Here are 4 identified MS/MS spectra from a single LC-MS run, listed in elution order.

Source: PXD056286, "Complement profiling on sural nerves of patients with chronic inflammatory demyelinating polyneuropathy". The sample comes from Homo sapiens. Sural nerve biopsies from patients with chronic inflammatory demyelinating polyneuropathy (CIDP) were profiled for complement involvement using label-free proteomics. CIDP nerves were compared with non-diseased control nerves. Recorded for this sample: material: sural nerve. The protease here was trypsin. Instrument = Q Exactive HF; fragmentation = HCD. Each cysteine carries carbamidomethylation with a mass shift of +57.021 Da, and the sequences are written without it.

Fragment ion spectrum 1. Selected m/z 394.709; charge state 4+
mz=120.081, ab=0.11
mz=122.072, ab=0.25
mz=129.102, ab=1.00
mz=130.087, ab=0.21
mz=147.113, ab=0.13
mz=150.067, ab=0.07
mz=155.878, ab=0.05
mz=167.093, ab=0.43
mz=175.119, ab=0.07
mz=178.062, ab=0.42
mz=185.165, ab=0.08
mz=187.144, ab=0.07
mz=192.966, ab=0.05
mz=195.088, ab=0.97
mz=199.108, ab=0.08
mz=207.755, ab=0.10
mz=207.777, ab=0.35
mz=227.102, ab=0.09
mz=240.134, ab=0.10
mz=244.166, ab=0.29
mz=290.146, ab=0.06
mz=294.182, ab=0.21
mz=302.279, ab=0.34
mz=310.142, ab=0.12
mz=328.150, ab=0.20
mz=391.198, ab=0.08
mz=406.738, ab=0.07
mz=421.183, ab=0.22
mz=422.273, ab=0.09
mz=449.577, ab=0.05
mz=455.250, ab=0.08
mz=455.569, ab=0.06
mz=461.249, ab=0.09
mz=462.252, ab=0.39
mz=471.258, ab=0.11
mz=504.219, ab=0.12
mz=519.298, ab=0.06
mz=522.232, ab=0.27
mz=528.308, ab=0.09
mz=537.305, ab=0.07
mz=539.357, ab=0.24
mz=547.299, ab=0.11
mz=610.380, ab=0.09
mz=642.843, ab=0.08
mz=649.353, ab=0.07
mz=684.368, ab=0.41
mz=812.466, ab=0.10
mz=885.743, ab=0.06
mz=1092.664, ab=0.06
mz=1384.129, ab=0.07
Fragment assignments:
120.081 imm(F)
129.102 y1-H2O
130.087 y1-NH3
147.113 y1
167.093 a2
195.088 b2
199.108 PE-CO internal
227.102 PE internal
294.182 y2
310.142 PET-H2O internal
328.150 PET internal
391.198 KFD internal
406.738 y6++
421.183 b4
422.273 y3
461.249 y11+++
462.252 y7-H2O++
471.258 y7++
504.219 b5-H2O
519.298 y4-H2O
522.232 b5
537.305 y4
642.843 y10++
684.368 y5
812.466 y6
Possible identities:
  GHPETLEKFDKFK	firm, 99%
Modifications: none
Share of listed intensity explained: 63%
Precursor neutral mass: 1574.807 Da

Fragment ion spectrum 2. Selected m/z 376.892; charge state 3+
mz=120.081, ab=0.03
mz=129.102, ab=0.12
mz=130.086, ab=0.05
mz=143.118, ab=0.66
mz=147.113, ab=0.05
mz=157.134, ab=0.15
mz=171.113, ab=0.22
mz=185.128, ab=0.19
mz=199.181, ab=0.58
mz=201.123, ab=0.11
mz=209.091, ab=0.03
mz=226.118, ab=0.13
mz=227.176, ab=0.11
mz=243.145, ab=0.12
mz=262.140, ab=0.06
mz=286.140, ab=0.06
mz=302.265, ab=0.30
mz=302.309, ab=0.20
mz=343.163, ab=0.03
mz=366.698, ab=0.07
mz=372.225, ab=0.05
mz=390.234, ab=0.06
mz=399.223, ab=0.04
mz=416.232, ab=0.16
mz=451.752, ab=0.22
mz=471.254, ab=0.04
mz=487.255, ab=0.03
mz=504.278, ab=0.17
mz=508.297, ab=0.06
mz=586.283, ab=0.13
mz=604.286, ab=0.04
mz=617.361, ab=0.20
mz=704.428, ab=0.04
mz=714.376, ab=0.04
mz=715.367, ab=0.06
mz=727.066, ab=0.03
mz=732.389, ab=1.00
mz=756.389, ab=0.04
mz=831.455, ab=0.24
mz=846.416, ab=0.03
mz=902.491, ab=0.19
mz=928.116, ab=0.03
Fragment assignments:
129.102 y1-H2O
130.086 y1-NH3
143.118 AV-CO internal
147.113 y1
157.134 IA-CO internal
171.113 AV internal
185.128 IA internal
199.181 a2
227.176 b2
243.145 NK internal
262.140 y2
286.140 AVD internal
343.163 DIN internal
366.698 y6++
372.225 y3-H2O
390.234 y3
399.223 IAVD internal
416.232 y7++
451.752 y8++
471.254 DINK internal
487.255 y4-NH3
504.278 y4
508.297 y9++
617.361 y5
714.376 y6-H2O
715.367 y6-NH3
732.389 y6
831.455 y7
902.491 y8
Possible identities:
  IIAVDINKDK	firm, 99%
Modifications: none
Share of listed intensity explained: 81%
Precursor neutral mass: 1127.654 Da

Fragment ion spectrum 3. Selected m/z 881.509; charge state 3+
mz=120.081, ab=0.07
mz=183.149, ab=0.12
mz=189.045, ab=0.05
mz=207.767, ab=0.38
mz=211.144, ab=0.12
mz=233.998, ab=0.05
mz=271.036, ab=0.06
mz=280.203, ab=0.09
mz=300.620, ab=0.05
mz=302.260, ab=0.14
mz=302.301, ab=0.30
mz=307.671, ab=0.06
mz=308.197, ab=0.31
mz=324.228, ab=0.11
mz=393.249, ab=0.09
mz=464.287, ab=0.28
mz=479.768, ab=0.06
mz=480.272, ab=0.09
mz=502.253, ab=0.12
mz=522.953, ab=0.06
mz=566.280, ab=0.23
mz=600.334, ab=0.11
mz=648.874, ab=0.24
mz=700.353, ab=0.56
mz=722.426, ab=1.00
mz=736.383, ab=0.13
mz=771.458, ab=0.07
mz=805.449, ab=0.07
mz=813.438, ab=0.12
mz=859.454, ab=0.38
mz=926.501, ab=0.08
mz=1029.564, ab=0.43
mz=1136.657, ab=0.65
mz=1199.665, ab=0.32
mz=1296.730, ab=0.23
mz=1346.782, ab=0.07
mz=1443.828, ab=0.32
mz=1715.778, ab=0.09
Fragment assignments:
183.149 IP-CO internal
211.144 IP internal
308.197 IPP internal
324.228 IPL internal
393.249 PPVV internal
464.287 PPVVA internal
502.253 y4
566.280 PPEEI internal
700.353 y6
722.426 y13++
736.383 b7
813.438 y7
926.501 y8
1029.564 b10
1136.657 y10
1199.665 b12
1296.730 b13
1346.782 y12
1443.828 y13
Possible identities:
  AVPPEEIPPVVAPPIPLLLPTPEEK	good, 90%
Modifications: none
Share of listed intensity explained: 69%
Precursor neutral mass: 2641.505 Da

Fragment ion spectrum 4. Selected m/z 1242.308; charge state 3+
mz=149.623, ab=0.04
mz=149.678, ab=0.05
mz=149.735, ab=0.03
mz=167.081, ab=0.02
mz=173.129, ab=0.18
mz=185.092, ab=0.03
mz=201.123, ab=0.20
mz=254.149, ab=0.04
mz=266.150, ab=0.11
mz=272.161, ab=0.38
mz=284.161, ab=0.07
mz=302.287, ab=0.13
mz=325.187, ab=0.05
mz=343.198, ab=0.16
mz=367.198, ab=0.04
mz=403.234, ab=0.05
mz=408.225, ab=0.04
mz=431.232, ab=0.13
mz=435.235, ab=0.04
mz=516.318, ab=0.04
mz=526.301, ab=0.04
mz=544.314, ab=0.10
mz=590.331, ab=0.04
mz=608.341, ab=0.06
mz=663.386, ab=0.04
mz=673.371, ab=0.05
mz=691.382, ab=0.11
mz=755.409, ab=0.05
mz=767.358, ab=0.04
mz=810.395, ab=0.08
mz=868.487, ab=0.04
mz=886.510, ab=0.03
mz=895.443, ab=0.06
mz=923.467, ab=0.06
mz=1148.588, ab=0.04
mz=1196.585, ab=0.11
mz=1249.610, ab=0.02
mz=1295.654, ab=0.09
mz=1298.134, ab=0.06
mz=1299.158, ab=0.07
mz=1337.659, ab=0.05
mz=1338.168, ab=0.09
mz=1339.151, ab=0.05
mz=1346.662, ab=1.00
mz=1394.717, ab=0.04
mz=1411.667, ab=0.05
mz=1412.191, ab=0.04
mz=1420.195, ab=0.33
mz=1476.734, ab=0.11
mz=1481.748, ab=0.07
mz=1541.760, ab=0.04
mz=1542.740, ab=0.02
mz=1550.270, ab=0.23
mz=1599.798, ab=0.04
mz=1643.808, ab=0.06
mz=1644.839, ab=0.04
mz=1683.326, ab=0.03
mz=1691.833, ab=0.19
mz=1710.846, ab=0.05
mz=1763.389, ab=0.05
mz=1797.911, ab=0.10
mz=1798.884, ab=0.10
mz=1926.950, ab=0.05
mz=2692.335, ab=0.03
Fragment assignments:
167.081 PS-H2O internal
173.129 a2
185.092 PS internal
201.123 b2
254.149 b3-H2O
266.150 PSV-H2O internal
272.161 b3
284.161 PSV internal
325.187 b4-H2O
343.198 b4
408.225 FIF internal
435.235 y3
544.314 PSVFI internal
608.341 b7-H2O
691.382 PSVFIF internal
755.409 b8-H2O
810.395 y6
868.487 b9-H2O
886.510 b9
923.467 y7
1148.588 y20++
1196.585 y9
1249.610 y22++
1295.654 y10
1298.134 y23++
1337.659 y24-H2O++
1338.168 y24-NH3++
1346.662 y24++
1394.717 y11
1411.667 y25-NH3++
1420.195 y25++
1476.734 y26++
1481.748 y12
1541.760 y27-NH3++
1550.270 y27++
1599.798 y28++
1683.326 y30-NH3++
1691.833 y30++
1710.846 y15
1797.911 y16
2692.335 y24
Possible identities:
  TVAAPSVFIFPPSDEQLKSGTASVVCLLNNFYPR	firm, 99%
Modifications: only the fixed ones
Share of listed intensity explained: 79%
Precursor neutral mass: 3723.902 Da